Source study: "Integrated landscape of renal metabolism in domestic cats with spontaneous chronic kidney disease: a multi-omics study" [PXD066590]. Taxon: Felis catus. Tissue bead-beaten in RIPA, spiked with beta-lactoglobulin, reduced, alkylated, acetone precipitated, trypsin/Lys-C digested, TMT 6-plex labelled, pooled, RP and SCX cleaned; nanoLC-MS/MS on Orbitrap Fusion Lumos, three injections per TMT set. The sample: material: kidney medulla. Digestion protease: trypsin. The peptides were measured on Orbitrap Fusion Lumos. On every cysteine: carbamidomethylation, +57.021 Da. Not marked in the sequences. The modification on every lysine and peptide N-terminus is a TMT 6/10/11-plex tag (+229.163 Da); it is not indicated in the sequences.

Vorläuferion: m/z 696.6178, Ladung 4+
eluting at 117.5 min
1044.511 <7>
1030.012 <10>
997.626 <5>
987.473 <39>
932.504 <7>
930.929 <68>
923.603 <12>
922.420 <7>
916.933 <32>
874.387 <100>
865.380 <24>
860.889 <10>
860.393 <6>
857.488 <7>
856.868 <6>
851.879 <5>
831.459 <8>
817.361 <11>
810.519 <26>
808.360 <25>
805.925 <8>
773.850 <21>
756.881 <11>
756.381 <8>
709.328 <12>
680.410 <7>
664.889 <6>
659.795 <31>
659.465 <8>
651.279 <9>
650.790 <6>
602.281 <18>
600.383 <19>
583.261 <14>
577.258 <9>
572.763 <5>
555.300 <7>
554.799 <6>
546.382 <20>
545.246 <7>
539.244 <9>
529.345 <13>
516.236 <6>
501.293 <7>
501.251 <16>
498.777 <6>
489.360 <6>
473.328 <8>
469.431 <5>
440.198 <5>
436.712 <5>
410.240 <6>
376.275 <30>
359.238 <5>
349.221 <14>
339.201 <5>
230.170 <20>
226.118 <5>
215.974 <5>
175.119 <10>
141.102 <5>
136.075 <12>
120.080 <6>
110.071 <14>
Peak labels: 874.387 [b13^2+], 930.929 [b14^2+], 987.473 [b15^2+], 659.795 [b9^2+], 810.519 [y8], 808.360 [b12-H2O^2+], 865.380 [b13-H2O^2+], 773.850 [b11^2+], 230.170 [tag ion], 600.383 [y6], 602.281 [b8^2+], 501.251 [b6^2+], 583.261 [b13^3+], 349.221 [y7^2+], 529.345 [y5], 709.328 [b10^2+], 923.603 [y9], 817.361 [b12^2+], 175.119 [y1], 651.279 [b9-NH3^2+], 680.410 [y7-NH3], 545.246 [b12^3+], 922.420 [b14-NH3^2+], 501.293 [b2], 516.236 [b11^3+], 410.240 [internal PAGIA], 650.790 [b9-H2O^2+], 359.238 [y3], 339.201 [internal LPAG], 226.118 [internal PAG], 440.198 [b9^3+]
Proposed peptide: RDRDNDSDDVESNLLLPAGIALR
Estimated probability: 99%
Modified residues: only the fixed ones
Mass error: +0.3 ppm
Intensity explained: 65%
Bonds covered: 15 of 22
Source protein: C2 domain-containing protein (MYOF, A0ABI7XJ63)
Protein positions: 334-356
Organism: Felis catus
Neutral mass: 2782.442 Da
Stretches of unproven order: R1-D2, R3-D6, S7-D8, G19-I20, A21-L22